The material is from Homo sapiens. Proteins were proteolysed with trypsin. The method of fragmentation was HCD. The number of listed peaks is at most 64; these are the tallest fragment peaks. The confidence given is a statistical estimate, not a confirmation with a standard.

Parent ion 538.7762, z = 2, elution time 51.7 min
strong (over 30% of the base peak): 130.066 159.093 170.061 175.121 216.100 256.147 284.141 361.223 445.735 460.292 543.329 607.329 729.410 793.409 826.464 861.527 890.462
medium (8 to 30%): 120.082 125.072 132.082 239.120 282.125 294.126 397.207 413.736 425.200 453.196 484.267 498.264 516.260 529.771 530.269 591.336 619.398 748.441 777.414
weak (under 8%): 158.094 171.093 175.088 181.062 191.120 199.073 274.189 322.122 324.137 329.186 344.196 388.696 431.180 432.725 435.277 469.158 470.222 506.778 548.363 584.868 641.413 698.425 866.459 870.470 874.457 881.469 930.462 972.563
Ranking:
- WPWM(ox)VSVR - 0.99
Modified residues: oxidation on M4; Molecular formula: C51H73N13O11S; Mass error: +9.8 ppm; Intensity explained: 62%; Bond coverage: 7 of 7; From protein: Probable threonine protease PRSS50 (PRSS50, Q9UI38); Taxon: Homo sapiens; Order not fixed by the main ion series: none
Assigned peaks: y7++ 445.735, Imm-W 159.093, y5-CH4SO 543.329, y5 607.329, y7-CH4SO 826.464, y6-CH4SO 729.410, y4 460.292, y6 793.409, y7 890.462, y3 361.223, y1 175.121, b2 284.141, a2 256.147, y7-CH4SO++ 413.736, precursor-H2O++ isotope 530.269, precursor-H2O++ 529.771, y6++ 397.207, int PWM(ox) 431.180, y6-NH3++ 388.696, y1-NH3 158.094, precursor-CH4SO++ 506.778, y2 274.189, y3-NH3 344.196, b3 470.222